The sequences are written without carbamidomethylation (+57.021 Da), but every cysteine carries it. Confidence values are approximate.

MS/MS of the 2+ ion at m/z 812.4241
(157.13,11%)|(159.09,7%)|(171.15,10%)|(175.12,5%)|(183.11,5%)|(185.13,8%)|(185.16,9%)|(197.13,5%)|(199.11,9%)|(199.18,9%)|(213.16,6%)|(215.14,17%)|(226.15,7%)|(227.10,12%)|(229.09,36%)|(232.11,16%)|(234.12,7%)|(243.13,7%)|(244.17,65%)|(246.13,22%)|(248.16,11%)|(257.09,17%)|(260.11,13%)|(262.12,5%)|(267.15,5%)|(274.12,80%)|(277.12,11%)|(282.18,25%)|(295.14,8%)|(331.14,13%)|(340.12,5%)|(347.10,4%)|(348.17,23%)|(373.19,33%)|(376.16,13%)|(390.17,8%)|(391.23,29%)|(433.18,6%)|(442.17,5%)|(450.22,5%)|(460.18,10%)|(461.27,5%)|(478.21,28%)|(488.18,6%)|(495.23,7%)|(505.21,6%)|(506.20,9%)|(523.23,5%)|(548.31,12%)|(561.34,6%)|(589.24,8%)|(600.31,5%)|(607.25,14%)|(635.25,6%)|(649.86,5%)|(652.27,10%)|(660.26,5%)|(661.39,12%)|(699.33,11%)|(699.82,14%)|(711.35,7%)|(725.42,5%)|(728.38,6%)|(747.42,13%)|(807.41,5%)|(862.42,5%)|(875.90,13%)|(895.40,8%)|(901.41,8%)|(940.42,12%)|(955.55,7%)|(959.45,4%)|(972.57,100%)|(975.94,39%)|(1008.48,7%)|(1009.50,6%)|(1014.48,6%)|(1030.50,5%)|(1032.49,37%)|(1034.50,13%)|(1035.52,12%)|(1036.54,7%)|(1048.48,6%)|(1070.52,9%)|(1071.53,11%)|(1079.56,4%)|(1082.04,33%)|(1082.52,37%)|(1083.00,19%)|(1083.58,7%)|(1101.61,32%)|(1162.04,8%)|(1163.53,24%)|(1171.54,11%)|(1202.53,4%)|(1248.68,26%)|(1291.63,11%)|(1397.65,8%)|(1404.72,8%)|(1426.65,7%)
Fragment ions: 972.57 -> y9, 229.09 -> b3, 1101.61 -> y10, 1248.68 -> y11, 348.17 -> a4, 376.16 -> b4, 661.39 -> y6, 548.31 -> y5, 248.16 -> y2, 652.27 -> b6, 506.20 -> b5-NH3, 955.55 -> y9-NH3, 495.23 -> a5, 635.25 -> b6-NH3, 523.23 -> b5, 461.27 -> y4
Best hit: GGNFFEPTLLSNVTK [almost certain, 99%]
Elemental formula: C74H114N18O23 | Error: +2.0 ppm | Intensity explained: 23% | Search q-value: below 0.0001
Probably co-isolated: LCVIAECGELKEGDDWGIFPK, 3+, precursor 812.72. Ions: 244.17 -> y2, 274.12 -> b2, 373.19 -> b3, 391.23 -> y3, 561.34 -> y5, 747.42 -> y6, 1034.50 -> y9, 1163.53 -> y10, 1291.63 -> y11, 1404.72 -> y12

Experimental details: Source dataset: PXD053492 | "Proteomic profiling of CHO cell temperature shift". The sample derives from Cricetulus griseus. Recorded for this sample: strain: CHO-K1 (monoclonal antibody producing); material: cells; medium: SFM-II; treatment: 37 °C (no shift). Protease: trypsin. Acquired on Orbitrap Eclipse with HCD.